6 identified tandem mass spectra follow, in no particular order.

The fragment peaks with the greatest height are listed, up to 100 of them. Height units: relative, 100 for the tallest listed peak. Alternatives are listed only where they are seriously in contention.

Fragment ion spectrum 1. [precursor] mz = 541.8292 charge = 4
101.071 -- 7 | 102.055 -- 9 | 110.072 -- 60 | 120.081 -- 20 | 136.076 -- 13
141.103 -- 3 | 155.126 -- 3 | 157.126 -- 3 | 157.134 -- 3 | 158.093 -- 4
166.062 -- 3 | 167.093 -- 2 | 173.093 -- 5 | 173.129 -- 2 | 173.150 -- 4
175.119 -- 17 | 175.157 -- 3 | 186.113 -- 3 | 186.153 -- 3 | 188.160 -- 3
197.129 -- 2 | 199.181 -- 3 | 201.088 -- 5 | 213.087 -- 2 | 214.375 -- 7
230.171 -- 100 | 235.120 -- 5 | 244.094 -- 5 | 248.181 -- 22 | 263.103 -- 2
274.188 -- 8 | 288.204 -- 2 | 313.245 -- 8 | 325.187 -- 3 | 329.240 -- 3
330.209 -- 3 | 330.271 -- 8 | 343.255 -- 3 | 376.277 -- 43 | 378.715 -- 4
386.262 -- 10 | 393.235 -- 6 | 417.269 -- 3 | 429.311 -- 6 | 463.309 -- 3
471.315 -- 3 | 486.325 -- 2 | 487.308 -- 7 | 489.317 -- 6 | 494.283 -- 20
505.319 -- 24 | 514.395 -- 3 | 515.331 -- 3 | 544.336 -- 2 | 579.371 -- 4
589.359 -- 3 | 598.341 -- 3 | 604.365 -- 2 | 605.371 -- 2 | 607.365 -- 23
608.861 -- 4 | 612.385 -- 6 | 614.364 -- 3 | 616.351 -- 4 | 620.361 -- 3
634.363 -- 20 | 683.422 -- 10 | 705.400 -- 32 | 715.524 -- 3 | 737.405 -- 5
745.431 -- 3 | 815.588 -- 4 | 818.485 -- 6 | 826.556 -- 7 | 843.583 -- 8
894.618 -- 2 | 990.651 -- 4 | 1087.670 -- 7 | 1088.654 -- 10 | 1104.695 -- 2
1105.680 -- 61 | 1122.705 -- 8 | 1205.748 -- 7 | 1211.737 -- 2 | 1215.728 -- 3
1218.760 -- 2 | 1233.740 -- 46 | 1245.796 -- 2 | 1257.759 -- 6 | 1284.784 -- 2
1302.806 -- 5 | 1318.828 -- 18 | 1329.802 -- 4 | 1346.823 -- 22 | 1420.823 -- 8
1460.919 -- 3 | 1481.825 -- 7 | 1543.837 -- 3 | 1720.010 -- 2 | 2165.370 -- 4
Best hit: QK[TMT6plex]K[TMT6plex]FDQLLAEEK[TMT6plex] 99%
Marked peaks: 376.277 (y1); 505.319 (y2); 634.363 (y3); 705.400 (y4); 818.485 (y5); 486.325 (b2); 843.583 (b3); 990.651 (b4); 1105.680 (b5); 1233.740 (b6); 1346.823 (b7); 487.308 (b8+++); 616.351 (y3-H2O); 826.556 (b3-NH3); 1087.670 (b5-H2O); 1088.654 (b5-NH3); 544.336 (b5-H2O++); 1215.728 (b6-H2O); 608.861 (b6-NH3++); 1329.802 (b7-NH3); 101.071 (a1); 815.588 (a3); 1205.748 (a6); 1318.828 (a7); 620.361 (K[TMT6plex]FD internal); 102.055 (E immonium); 120.081 (F immonium); 230.171 (intact tag)

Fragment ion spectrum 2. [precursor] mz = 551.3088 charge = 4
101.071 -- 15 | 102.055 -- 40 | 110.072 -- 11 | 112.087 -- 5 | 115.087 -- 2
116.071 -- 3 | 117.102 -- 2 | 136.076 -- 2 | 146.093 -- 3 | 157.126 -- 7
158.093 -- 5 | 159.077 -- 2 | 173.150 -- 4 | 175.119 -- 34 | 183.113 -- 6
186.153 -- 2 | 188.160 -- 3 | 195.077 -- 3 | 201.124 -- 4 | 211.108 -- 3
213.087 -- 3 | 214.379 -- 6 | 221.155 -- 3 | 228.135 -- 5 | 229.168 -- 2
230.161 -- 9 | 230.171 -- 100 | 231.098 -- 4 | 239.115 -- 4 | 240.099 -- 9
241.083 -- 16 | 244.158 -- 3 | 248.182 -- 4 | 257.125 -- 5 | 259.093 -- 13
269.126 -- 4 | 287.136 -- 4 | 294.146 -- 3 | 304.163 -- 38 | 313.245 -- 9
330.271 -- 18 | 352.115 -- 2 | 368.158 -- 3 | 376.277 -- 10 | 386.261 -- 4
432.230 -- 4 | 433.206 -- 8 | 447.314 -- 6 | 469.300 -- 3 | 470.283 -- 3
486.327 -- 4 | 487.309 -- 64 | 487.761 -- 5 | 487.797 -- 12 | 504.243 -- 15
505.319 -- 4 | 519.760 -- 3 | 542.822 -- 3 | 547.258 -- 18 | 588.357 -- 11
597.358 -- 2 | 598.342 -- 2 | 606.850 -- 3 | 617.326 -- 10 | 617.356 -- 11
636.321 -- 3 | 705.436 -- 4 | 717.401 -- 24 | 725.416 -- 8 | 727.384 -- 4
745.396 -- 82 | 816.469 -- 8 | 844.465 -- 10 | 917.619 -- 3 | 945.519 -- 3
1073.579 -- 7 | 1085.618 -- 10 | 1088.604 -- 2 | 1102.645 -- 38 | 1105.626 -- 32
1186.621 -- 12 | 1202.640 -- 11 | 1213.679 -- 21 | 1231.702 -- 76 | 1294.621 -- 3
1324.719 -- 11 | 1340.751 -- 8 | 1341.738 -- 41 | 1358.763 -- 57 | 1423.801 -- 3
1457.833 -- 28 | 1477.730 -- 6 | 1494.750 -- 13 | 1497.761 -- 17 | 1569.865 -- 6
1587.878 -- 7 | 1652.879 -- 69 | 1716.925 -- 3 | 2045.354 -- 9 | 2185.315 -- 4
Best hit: [TMT6plex]-KEEEVQQQK[TMT6plex]LAEER 90%; alternatively K[TMT6plex]EEEVQQQK[TMT6plex]LAEER 5%
Marked peaks (top candidate): 175.119 (y1); 304.163 (y2); 433.206 (y3); 504.243 (y4); 617.326 (y5); 487.797 (y6++); 1102.645 (y7); 1358.763 (y9); 1457.833 (y10); 487.309 (b2); 244.158 (b2++); 745.396 (b4); 844.465 (b5); 158.093 (y1-NH3); 287.136 (y2-NH3); 1085.618 (y7-NH3); 542.822 (y7-H2O++); 1213.679 (y8-NH3); 606.850 (y8-H2O++); 1340.751 (y9-H2O); 1341.738 (y9-NH3); 469.300 (b2-H2O); 470.283 (b2-NH3); 598.342 (b3-H2O); 727.384 (b4-H2O); 330.271 (a1); 588.357 (a3); 717.401 (a4); 816.469 (a5); 228.135 (VQ internal); 231.098 (EE-CO internal); 241.083 (EE-H2O internal); 257.125 (QQ internal); 259.093 (EE internal); 486.327 (QK[TMT6plex] internal); 101.071 (Q immonium); 102.055 (E immonium); 112.087 (R-NH3 immonium); 230.171 (intact tag)

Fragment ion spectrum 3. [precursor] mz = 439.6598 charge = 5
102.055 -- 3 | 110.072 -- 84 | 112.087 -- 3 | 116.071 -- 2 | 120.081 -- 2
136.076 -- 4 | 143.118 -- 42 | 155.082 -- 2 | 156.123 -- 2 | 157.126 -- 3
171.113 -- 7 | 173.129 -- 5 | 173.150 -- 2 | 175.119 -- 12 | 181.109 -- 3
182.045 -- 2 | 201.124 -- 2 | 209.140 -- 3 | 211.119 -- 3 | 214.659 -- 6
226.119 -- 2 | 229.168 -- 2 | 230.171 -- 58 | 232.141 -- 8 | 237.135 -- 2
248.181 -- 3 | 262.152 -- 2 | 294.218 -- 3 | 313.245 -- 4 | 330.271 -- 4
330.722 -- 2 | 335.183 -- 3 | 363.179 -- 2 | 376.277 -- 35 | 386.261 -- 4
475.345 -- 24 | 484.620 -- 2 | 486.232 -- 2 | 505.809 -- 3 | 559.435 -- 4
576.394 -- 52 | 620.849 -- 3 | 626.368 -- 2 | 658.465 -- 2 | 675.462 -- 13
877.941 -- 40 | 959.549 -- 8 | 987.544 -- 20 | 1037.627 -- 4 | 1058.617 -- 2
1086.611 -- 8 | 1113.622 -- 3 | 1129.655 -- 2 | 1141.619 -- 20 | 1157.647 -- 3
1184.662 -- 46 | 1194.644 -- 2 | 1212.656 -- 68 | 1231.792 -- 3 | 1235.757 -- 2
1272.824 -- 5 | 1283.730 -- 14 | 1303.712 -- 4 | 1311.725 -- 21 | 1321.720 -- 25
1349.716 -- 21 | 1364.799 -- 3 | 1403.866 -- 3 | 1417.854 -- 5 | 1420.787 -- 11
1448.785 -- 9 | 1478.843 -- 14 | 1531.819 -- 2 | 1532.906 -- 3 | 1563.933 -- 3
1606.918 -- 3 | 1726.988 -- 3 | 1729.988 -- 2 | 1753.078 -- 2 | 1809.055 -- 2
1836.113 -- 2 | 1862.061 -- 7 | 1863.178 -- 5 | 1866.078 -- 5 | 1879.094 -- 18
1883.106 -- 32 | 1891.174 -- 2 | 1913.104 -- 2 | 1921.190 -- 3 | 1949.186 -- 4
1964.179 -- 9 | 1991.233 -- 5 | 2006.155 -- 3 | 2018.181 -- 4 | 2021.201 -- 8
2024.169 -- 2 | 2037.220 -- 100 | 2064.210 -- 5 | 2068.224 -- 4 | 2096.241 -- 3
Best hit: AVAREESGK[TMT6plex]PGAHVTVK[TMT6plex] 85%
Marked peaks: 376.277 (y1); 475.345 (y2); 576.394 (y3); 675.462 (y4); 1037.627 (y8); 2024.169 (y15); 171.113 (b2); 1157.647 (b9); 1311.725 (b11); 2006.155 (y15-H2O); 143.118 (a2); 1129.655 (a9); 1283.730 (a11); 226.119 (PGA internal); 363.179 (PGAH internal); 486.232 (AREE internal); 102.055 (E immonium); 110.072 (H immonium); 112.087 (R-NH3 immonium); 230.171 (intact tag)

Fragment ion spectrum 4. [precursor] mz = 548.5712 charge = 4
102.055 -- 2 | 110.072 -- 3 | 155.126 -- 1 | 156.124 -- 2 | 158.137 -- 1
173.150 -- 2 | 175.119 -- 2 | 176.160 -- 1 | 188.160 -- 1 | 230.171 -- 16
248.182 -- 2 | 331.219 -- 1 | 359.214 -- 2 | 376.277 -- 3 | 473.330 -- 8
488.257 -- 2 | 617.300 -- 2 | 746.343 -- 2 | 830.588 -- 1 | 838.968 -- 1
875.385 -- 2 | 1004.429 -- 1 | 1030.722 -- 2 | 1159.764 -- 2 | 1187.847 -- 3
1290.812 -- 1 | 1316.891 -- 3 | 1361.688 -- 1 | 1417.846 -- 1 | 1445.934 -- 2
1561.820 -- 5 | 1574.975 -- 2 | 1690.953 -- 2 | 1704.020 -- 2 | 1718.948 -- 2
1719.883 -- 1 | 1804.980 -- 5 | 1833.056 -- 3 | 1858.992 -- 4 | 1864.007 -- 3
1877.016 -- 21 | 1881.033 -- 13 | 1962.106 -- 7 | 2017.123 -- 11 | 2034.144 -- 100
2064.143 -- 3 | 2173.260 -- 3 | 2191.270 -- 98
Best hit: [TMT6plex]-EEEEEEK[TMT6plex]K[TMT6plex]PK[TMT6plex] 90%
Marked peaks: 376.277 (y1); 473.330 (y2); 830.588 (y3); 1187.847 (y4); 1316.891 (y5); 1445.934 (y6); 1574.975 (y7); 1704.020 (y8); 1833.056 (y9); 359.214 (b1); 488.257 (b2); 617.300 (b3); 746.343 (b4); 875.385 (b5); 1004.429 (b6); 1361.688 (b7); 1718.948 (b8); 331.219 (a1); 1690.953 (a8); 2191.270 (p); 102.055 (E immonium); 230.171 (intact tag)

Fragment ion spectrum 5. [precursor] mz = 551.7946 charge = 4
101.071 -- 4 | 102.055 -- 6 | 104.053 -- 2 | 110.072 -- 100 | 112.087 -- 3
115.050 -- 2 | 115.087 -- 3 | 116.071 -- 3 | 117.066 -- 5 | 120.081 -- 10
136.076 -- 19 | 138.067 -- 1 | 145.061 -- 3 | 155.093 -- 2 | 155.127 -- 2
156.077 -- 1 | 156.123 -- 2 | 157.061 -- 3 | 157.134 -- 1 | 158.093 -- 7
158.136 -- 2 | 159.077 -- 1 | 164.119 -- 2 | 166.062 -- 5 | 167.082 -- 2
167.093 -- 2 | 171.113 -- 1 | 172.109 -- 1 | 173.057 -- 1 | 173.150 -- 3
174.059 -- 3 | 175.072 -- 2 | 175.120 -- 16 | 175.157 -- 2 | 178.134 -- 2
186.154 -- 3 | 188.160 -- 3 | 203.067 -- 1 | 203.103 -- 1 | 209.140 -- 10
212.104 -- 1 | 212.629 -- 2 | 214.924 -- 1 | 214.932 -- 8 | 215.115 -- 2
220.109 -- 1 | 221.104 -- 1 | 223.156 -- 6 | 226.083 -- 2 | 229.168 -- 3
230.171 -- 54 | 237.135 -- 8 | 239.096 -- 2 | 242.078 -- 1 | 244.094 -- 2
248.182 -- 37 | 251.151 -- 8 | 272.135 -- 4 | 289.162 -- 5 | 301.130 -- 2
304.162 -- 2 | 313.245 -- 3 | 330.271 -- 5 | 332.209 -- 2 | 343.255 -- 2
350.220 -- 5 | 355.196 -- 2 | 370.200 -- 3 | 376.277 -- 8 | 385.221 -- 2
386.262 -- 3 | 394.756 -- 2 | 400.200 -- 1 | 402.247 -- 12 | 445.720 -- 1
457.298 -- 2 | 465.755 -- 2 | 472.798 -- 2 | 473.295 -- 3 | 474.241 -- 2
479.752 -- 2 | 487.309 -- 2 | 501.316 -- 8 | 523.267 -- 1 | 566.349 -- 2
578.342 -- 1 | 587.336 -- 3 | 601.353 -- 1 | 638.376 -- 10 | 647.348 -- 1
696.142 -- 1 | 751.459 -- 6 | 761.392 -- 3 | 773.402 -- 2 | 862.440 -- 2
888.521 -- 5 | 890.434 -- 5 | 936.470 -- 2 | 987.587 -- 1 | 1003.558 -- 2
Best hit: [TMT6plex]-GSDGGQSVYHVHLHVLGGR 90%
Marked peaks: 175.120 (y1); 289.162 (y3); 402.247 (y4); 501.316 (y5); 638.376 (y6); 751.459 (y7); 888.521 (y8); 987.587 (y9); 158.093 (y1-NH3); 215.115 (y2-NH3); 272.135 (y3-NH3); 385.221 (y4-NH3); 350.220 (VHL internal); 400.200 (VYH internal); 101.071 (Q immonium); 110.072 (H immonium); 112.087 (R-NH3 immonium); 136.076 (Y immonium); 230.171 (intact tag)

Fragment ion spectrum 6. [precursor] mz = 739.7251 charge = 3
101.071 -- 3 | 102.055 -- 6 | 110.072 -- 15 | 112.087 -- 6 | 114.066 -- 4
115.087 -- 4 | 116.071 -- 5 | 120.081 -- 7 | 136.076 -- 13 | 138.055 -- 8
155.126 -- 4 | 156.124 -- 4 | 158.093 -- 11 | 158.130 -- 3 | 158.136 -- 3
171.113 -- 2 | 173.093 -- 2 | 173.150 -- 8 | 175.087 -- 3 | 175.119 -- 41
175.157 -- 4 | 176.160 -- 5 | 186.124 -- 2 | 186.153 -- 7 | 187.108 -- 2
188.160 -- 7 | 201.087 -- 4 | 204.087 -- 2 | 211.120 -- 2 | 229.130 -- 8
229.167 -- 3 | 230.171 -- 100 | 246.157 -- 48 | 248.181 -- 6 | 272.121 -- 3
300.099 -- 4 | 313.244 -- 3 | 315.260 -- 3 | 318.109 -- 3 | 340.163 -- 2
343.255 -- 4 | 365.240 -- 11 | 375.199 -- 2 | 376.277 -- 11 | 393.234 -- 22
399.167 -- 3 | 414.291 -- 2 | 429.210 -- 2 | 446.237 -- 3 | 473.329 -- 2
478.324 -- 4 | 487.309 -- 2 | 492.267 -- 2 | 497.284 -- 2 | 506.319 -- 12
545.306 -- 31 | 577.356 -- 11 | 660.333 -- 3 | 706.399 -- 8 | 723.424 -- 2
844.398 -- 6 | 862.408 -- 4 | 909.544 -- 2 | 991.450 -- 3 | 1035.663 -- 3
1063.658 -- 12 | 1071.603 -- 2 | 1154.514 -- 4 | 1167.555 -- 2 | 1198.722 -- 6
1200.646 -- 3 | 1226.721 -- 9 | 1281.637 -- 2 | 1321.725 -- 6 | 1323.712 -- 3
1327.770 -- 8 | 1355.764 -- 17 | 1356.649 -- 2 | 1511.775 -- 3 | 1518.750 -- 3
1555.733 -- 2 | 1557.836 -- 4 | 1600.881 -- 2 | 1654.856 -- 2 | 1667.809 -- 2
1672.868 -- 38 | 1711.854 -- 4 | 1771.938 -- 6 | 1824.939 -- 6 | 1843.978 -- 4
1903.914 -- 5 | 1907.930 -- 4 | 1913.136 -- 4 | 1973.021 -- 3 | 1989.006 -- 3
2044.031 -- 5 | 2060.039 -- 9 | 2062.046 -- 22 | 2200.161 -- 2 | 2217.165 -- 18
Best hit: [TMT6plex]-YLAEK[TMT6plex]YEW[Oxidation]DVAEAR 90%
Marked peaks: 175.119 (y1); 246.157 (y2); 375.199 (y3); 446.237 (y4); 545.306 (y5); 660.333 (y6); 862.408 (y7); 991.450 (y8); 1154.514 (y9); 1511.775 (y10); 1711.854 (y12); 1824.939 (y13); 393.234 (b1); 506.319 (b2); 577.356 (b3); 706.399 (b4); 1063.658 (b5); 1226.721 (b6); 1355.764 (b7); 1557.836 (b8); 1672.868 (b9); 1771.938 (b10); 158.093 (y1-NH3); 229.130 (y2-NH3); 429.210 (y4-NH3); 844.398 (y7-H2O); 1654.856 (b9-H2O); 365.240 (a1); 478.324 (a2); 1035.663 (a5); 1198.722 (a6); 1327.770 (a7); 2217.165 (p); 171.113 (VA internal); 173.093 (AE-CO internal); 201.087 (AE internal); 318.109 (W[Oxidation]D internal); 487.309 (EK[TMT6plex] internal); 102.055 (E immonium); 112.087 (R-NH3 immonium); 136.076 (Y immonium); 230.171 (intact tag)

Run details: The analysed material came from Homo sapiens. Digestion was done with trypsin. The experiment used Q Exactive HF-X as its mass spectrometer. The software merged each recognised isotope cluster into one peak at charge 1.